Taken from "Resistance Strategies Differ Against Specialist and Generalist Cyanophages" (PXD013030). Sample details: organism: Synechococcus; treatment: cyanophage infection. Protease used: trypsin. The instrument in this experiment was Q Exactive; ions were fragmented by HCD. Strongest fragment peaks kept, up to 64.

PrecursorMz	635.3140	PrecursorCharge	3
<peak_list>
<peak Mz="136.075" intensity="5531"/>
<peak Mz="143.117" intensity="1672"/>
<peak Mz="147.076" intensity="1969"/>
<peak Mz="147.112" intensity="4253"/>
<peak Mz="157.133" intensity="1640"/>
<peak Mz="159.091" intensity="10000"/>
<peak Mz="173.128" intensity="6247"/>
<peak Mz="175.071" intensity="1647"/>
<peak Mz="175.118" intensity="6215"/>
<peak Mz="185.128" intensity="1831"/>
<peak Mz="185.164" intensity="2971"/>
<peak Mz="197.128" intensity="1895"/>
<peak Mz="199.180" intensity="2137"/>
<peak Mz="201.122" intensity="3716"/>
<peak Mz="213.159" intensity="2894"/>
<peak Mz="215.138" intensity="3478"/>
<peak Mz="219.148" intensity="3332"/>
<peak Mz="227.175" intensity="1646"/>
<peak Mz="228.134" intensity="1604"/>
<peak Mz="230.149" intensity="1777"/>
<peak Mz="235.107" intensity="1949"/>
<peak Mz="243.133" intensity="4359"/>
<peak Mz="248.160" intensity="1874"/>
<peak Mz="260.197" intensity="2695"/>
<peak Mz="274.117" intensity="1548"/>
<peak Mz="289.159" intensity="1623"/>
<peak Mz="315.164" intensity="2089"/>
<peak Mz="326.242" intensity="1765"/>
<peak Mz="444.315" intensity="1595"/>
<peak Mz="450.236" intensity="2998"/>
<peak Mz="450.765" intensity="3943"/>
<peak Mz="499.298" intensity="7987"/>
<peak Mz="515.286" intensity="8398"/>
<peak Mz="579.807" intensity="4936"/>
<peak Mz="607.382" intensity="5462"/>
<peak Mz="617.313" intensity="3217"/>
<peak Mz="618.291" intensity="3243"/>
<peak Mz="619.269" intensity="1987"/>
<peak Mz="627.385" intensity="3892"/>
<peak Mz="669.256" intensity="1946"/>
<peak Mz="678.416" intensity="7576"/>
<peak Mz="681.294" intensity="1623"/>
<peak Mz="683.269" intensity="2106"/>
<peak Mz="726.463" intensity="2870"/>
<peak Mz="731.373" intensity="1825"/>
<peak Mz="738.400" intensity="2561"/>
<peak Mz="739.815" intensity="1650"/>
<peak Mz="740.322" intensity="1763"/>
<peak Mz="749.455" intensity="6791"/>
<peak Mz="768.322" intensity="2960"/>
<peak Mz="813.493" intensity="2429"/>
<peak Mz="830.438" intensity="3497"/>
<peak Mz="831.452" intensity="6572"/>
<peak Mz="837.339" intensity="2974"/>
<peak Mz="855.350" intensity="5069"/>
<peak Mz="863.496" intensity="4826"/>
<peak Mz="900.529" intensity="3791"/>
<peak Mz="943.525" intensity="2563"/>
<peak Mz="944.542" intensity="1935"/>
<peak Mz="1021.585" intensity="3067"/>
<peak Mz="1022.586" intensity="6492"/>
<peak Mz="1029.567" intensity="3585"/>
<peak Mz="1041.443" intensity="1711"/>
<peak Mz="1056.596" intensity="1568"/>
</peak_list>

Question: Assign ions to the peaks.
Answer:
136.075,imm(Y)
147.076,a(2)+
147.112,y(1)+
159.091,imm(W)
175.071,b(2)+
260.197,y(2)+
444.315,y(4)+
607.382,y(5)+
669.256,b(7)+
678.416,y(6)+
749.455,y(7)+
768.322,b(8)+
837.339,b(9)-H2O+
855.350,b(9)+
863.496,y(8)+
1041.443,b(10)+

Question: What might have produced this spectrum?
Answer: SSGNAHDVSWNAAYALIK
Reliability: 99%